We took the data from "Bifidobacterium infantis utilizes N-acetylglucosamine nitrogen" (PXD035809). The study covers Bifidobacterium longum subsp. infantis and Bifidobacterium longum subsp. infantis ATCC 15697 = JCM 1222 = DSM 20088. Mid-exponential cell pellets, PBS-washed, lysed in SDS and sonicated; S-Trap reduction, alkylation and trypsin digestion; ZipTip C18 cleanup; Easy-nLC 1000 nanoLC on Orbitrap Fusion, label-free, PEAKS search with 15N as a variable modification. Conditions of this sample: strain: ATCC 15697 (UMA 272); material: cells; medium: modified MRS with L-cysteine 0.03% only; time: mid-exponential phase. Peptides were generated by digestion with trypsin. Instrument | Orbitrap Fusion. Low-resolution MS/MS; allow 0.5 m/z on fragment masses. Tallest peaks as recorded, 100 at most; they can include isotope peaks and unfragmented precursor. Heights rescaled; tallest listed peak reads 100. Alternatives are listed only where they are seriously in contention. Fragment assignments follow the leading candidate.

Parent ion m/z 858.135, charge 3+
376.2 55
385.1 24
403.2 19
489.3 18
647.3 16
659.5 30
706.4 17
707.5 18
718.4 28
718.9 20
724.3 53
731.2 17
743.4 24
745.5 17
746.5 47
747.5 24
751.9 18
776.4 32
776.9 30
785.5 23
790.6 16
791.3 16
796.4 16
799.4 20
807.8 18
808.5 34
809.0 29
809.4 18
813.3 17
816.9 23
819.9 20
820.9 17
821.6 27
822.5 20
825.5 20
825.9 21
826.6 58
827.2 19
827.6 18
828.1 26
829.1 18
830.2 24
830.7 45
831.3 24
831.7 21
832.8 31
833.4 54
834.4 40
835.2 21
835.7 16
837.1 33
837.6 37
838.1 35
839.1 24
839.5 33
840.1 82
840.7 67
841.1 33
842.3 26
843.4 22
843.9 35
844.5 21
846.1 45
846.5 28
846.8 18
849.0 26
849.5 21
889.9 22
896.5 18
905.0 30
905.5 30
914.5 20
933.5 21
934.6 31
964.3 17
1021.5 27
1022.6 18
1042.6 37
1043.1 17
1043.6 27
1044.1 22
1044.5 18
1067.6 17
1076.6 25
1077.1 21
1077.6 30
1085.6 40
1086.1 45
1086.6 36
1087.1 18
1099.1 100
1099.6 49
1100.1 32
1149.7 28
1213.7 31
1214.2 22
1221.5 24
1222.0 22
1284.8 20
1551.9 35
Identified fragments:
  376.2 y(3)
  385.1 b(4)-H2O
  403.2 b(4)
  489.3 y(4)
  647.3 b(6)
  659.5 y(6)
  746.5 y(7)
  747.5 y(7) isotope
  776.4 b(16)^2+
  819.9 b(17)^2+
  830.2 y(17)^2+
  833.4 y(8)
  896.5 b(9)-H2O
  905.0 b(19)-H2O^2+
  914.5 b(9)
  934.6 y(9)
  1021.5 y(10)
  1022.6 y(10) isotope
  1042.6 b(22)^2+
  1085.6 y(22)^2+
  1099.1 b(23)^2+
  1149.7 b(24)^2+
  1213.7 b(25)^2+
  1551.9 b(16)
ID: SDSLPM[+15.9949]PLGGLGIAIISTSSGLLTQK (prob. 90%)
Molecular formula: C112H194N28O38S | Bond coverage: 12 of 25 | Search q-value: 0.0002 | Protein: Small ribosomal subunit protein uS8 (rpsH, B7GNC6) | Location: 91-116 | Protein's organism: Bifidobacterium longum | Precursor neutral mass: 2571.383 Da